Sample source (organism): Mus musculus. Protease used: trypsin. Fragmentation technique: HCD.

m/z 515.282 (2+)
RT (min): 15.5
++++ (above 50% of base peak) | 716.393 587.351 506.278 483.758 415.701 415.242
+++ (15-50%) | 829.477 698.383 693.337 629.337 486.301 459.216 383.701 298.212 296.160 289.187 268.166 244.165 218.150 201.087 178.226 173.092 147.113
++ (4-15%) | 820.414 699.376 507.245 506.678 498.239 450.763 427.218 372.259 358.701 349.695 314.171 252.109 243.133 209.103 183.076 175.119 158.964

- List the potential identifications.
  EAIETNKPK, 99%

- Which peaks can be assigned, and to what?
  y(1) = 147.11; a(2) = 173.09; b(2)-18 = 183.08; b(2) = 201.09; internal IE = 243.13; y(2) = 244.17; b(3)-18 = 296.16; b(3) = 314.17; y(6)-18^2+ = 349.70; y(6)^2+ = 358.70; y(3) = 372.26; y(7)^2+ = 415.24; y(8)^2+ = 450.76; y(4) = 486.30; p-18^2+ = 506.28; y(5) = 587.35; y(6)-18 = 698.38; y(6) = 716.39; y(7) = 829.48

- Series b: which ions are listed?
  b2 and b3.

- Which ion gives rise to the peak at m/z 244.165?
  The m/z 244.165 peak is y(2), meaning the last 2 residues (PK), charge 1+.

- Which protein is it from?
  U3 small nucleolar RNA-associated protein 14 homolog B (Utp14b, Q6EJB6), residues 598 to 606.

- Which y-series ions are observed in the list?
  y1, y2, y3, y4, y5, y6, y7 and y8.